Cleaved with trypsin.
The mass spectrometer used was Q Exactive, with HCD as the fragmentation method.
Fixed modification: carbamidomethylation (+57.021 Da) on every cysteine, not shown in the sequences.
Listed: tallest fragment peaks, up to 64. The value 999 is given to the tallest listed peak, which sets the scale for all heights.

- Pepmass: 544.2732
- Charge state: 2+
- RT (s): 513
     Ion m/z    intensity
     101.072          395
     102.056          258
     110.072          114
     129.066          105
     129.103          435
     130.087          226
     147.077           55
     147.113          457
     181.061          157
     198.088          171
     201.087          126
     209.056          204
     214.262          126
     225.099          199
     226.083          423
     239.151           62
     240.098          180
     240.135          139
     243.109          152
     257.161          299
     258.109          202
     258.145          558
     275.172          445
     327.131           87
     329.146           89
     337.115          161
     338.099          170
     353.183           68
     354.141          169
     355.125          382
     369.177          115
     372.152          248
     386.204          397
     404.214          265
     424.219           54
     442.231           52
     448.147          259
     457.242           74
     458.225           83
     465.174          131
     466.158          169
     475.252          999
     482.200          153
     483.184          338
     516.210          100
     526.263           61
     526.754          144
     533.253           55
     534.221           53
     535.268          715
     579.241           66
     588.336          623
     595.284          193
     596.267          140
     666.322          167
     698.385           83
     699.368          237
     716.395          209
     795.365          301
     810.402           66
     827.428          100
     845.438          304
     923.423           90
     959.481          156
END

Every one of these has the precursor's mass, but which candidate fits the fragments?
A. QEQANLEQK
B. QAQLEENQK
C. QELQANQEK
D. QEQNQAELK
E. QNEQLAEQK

QNEQLAEQK, option E. The number of matched b and y ions is 5 for A, 3 for B, 4 for C, 4 for D and 10 for E.

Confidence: firm, 99%
Labelled peaks:
- a1, 101.072
- imm E, 102.056
- y1-H2O, 129.103
- y1-NH3, 130.087
- y1, 147.113
- internal AE, 201.087
- b2-H2O, 225.099
- b2-NH3, 226.083
- internal EQ-H2O, 240.098
- b2, 243.109
- y2-H2O, 257.161
- internal EQ, 258.109
- y2-NH3, 258.145
- y2, 275.172
- internal AEQ, 329.146
- b3-H2O, 354.141
- b3-NH3, 355.125
- b3, 372.152
- y3-H2O, 386.204
- y3, 404.214
- internal EQLA, 442.231
- y4-H2O, 457.242
- y4-NH3, 458.225
- y4, 475.252
- b4-H2O, 482.200
- b4-NH3, 483.184
- precursor-H2O++, 535.268
- y5, 588.336
- b5-H2O, 595.284
- b5-NH3, 596.267
- b6-H2O, 666.322
- y6-H2O, 698.385
- y6-NH3, 699.368
- y6, 716.395
- b7-H2O, 795.365
- y7-H2O, 827.428
- y7, 845.438
- b8-H2O, 923.423
- y8, 959.481